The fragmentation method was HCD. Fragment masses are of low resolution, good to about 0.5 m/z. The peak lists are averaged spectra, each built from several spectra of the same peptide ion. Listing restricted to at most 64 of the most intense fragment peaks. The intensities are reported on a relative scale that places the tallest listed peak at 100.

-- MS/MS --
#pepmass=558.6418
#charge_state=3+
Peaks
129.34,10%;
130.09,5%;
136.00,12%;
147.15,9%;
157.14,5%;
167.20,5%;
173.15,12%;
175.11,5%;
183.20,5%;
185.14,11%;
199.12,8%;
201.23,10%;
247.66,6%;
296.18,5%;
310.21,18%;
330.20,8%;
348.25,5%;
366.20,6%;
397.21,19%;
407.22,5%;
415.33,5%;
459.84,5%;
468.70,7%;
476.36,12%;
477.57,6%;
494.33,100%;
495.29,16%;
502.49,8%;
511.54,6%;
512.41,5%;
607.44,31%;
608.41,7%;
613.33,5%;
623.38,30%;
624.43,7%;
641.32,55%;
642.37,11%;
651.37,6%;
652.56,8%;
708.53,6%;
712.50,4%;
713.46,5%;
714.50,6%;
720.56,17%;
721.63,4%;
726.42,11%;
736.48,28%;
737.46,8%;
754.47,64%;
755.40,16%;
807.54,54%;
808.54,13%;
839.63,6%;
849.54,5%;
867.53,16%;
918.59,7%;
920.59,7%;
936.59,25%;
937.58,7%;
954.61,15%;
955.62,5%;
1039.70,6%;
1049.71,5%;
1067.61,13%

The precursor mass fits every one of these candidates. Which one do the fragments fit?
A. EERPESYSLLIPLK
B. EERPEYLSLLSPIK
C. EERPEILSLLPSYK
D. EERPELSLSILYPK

C

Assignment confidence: near certain, 99%
Annotated peaks: 494.33 -> y4, 754.47 -> b6, 641.32 -> b5, 807.54 -> y7, 607.44 -> y5, 623.38 -> b5-18, 736.48 -> b6-18, 936.59 -> b8-18, 397.21 -> y3 or b3-18, 310.21 -> y2, 720.56 -> y6, 755.40 -> b6 13C, 867.53 -> b7, 954.61 -> b8, 1067.61 -> b9, 808.54 -> y7 13C, 136.00 -> imm Y, 476.36 -> y4-18, 642.37 -> b5 13C, 726.42 -> a6, 147.15 -> y1, 608.41 -> y5 13C, 920.59 -> y8, 624.43 -> b5-18 13C, 937.58 -> b8-18 13C, 708.53 -> y12^2+, 415.33 -> b3, 849.54 -> b7-18, 613.33 -> a5, 955.62 -> b8 13C, 1049.71 -> b9-18, 721.63 -> y6 13C